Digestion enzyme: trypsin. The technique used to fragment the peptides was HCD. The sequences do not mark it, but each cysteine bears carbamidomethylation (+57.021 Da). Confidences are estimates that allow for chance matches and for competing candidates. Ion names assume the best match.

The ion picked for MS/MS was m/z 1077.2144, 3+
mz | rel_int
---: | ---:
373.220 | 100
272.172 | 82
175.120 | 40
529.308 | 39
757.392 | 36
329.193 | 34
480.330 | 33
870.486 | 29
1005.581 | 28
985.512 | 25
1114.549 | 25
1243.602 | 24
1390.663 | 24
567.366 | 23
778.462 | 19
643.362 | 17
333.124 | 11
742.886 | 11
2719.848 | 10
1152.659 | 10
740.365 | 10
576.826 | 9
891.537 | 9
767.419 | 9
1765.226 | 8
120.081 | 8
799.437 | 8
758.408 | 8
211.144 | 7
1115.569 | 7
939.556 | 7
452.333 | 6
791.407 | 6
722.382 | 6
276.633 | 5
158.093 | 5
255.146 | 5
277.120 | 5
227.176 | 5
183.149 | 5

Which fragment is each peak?
175.120 y1, 272.172 y2, 373.220 y3, 529.308 y5, 643.362 y6, 757.392 y7, 870.486 y8, 985.512 y9, 1114.549 y10, 1243.602 y11, 1390.663 y12, 480.330 b4, 567.366 b5, 778.462 b7, 891.537 b8, 1005.581 b9, 1152.659 b10, 576.826 b10 2+, 742.886 b13 2+, 799.437 b14 2+, 158.093 y1-NH3, 255.146 y2-NH3, 740.365 y7-NH3, 452.333 a4, 183.149 internal PI-CO, 211.144 internal PI, 227.176 internal II, 277.120 internal EF, 333.124 internal M[Oxidation]GQ, 120.081 F immonium

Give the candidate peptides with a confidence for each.
RPIISPNLNFM[Oxidation]GQLLEFEEDLNNGVTPR (secure)

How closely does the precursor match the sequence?
The computed m/z is 1077.2152; the error is therefore -0.7 ppm.

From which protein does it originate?
Dual specificity protein phosphatase 10 (DUSP10, Q9Y6W6), residues 442 to 469.

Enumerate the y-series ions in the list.
y1, y2, y3, y5, y6, y7, y8, y9, y10, y11 and y12.

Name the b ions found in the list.
b4, b5, b7, b8, b9, b10, b13 and b14.